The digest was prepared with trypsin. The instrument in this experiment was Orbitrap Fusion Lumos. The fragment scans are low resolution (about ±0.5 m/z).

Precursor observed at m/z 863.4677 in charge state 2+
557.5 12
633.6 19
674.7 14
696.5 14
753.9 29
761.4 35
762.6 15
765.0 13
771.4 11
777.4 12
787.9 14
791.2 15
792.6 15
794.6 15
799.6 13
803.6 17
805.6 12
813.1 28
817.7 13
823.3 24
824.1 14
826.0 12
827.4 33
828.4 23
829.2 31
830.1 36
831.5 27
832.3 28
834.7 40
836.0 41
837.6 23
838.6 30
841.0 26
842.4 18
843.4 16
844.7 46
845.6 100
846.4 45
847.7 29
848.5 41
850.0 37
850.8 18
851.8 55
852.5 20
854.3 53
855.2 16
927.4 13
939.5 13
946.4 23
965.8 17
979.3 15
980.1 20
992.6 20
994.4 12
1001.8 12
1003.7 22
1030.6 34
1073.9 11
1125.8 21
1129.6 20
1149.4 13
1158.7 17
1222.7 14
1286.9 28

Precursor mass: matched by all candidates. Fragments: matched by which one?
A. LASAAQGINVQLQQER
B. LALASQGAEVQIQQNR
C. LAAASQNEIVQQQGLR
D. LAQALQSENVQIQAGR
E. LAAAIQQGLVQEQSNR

E, LAAAIQQGLVQEQSNR.

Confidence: 0.99
Assignments: y5 (633.6) | b7 (696.5) | y6 (761.4) | y6 13C (762.6) | b9-H2O (848.5) | prec-H2O++ (854.3) | b10 (965.8) | y9 (1030.6) | y10 (1158.7) | b12 (1222.7) | y11 (1286.9)